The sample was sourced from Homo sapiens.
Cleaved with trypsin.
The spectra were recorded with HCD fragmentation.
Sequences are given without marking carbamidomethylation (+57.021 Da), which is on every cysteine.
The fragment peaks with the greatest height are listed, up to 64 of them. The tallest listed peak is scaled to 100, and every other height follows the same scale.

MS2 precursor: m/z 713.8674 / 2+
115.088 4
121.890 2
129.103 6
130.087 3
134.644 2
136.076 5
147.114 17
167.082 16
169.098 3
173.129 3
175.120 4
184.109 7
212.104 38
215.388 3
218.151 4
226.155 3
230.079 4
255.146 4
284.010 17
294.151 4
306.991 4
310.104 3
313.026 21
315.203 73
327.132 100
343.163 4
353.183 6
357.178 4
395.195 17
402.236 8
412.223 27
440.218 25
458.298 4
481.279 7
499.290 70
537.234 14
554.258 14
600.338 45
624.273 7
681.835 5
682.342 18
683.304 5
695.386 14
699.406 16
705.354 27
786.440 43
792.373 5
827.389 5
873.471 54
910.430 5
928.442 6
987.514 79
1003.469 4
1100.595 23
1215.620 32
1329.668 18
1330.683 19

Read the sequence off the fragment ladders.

With a charge of 2+, the precursor at m/z 713.8674 amounts to 1425.720 Da as a neutral molecule.

y series, reading in from the C-terminus, initial value water plus a proton (19.018):
y1 147.114: +128.096 = K
y2 218.151: +71.037 = A
y3 315.203: +97.052 = P
y4 402.236: +87.033 = S
y5 499.290: +97.054 = P
y6 600.338: +101.048 = T
y7 699.406: +99.068 = V
y8 786.440: +87.034 = S
y9 873.471: +87.031 = S
y10 987.514: +114.043 = N
y11 1100.595: +113.081 = L/I
y12 1215.620: +115.025 = D
y13 1329.668: +114.048 = N
Step from the last y ion to MH+: 97.06 = P

Beginning at a proton (1.007), read the b ions from the N-terminus:
b2 212.104: +211.097 = maybe N + P; order not shown
b3 327.132: +115.028 = D
b4 440.218: +113.086 = L/I
b5 554.258: +114.040 = N
b? 827.389: +273.131 = maybe C(+57.02) + L/I, or S + W; order not shown
b? 928.442: +101.053 = T

Peptide match PNDLNSSVTPSPAK; calc. mass 1425.710 Da. Caveat: nothing in these steps tells L from I.

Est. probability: 0.99
Annotation:
129.10 → y1-H2O+
130.09 → y1-NH3+
147.11 → y1+
169.10 → internal PA
184.11 → a2+
212.10 → b2+
218.15 → y2+
230.08 → internal ND
310.10 → b3-NH3+
315.20 → y3+
327.13 → b3+
343.16 → internal NDL
353.18 → internal PSPA
402.24 → y4+
412.22 → a4+
440.22 → b4+
481.28 → y5-H2O+
499.29 → y5+
537.23 → b5-NH3+
554.26 → b5+
600.34 → y6+
699.41 → y7+
705.35 → prec-NH3++
786.44 → y8+
827.39 → b8+
873.47 → y9+
910.43 → b9-H2O+
928.44 → b9+
987.51 → y10+
1100.60 → y11+
1215.62 → y12+
1329.67 → y13+